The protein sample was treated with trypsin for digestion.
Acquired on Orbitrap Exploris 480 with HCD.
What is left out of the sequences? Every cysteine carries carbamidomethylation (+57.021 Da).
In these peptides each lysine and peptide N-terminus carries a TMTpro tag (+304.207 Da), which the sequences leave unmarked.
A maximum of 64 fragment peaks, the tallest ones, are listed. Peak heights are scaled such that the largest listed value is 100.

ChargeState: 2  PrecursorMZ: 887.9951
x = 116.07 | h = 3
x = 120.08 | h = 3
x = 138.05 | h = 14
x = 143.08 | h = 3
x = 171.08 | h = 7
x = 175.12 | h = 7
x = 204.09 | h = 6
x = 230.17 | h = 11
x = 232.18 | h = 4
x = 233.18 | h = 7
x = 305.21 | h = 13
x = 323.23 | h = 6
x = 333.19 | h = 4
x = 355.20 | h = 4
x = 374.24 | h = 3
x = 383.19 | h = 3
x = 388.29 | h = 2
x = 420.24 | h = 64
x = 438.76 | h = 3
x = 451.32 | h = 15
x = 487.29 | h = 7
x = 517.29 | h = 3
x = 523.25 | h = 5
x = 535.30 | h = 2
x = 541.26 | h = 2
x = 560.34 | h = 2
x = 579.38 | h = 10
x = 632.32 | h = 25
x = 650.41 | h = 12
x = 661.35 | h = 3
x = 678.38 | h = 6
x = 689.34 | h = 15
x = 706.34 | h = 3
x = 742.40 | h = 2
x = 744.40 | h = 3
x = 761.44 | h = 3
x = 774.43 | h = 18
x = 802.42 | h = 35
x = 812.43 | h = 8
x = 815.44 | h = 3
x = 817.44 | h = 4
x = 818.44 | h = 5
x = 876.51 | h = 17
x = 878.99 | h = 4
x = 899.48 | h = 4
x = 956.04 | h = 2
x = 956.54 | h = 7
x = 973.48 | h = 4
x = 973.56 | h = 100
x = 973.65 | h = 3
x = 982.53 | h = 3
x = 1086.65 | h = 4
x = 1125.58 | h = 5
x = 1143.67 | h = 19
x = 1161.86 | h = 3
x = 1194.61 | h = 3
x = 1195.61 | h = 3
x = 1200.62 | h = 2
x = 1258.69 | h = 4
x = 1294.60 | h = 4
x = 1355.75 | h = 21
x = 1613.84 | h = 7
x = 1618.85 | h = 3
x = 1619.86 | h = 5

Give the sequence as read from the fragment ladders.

With m/z 887.9951 and charge 2+, the precursor has a neutral mass of 1773.976 Da.

y ladder (C-terminus first), start = water + proton (19.018):
y1 451.32: +432.30 = K(+304.21)
y2 579.38: +128.06 = Q
y3 650.41: +71.03 = A
y5 876.51: +226.10 = possibly E + P
y6 973.56: +97.05 = P
y7 1086.65: +113.09 = L/I
y8 1143.67: +57.02 = G
y9 1258.69: +115.02 = maybe D
y10 1355.75: +97.06 = P
Between the last y ion and the whole peptide (MH+): 419.23 = D with the terminal +304.21

b ladder from the N-terminus, baseline proton = 1.007:
b1 420.24: +419.23 = D with the terminal +304.21
b2 517.29: +97.05 = P
b3 632.32: +115.03 = maybe D
b4 689.34: +57.02 = G
b5 802.42: +113.08 = L/I
b6 899.48: +97.06 = P
b8 1125.58: +226.10 = possibly E + P
From the end of the b ladder to the whole peptide (MH+, less water): 631.39 = residues not identified by this step

From these steps alone: DP{115.03}GLP{226.10}AQK. Each L may be isoleucine.

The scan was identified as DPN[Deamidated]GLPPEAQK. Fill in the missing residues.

N[Deamidated] accounts for the 115.03 gap (calc. 115.027).
PE accounts for the 226.10 gap (calc. 226.095).
Its calculated mass is 1773.976 Da, and the precursor gives 1773.976.

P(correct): 0.99
Assigned peaks:
intact tag 305.21
int. PN[Deamidated]GL 383.19
b1 420.24
y5²⁺ 438.76
y1 451.32
y6²⁺ 487.29
b2 517.29
int. PPEAQ 523.25
y2 579.38
b3 632.32
y3 650.41
a4 661.35
y10²⁺ 678.38
b4 689.34
y4-H2O 761.44
a5 774.43
b5 802.42
y5 876.51
precursor-H2O²⁺ 878.99
b6 899.48
y6-NH3 956.54
y6 973.56
y7 1086.65
b8 1125.58
y8 1143.67
y9 1258.69
y10 1355.75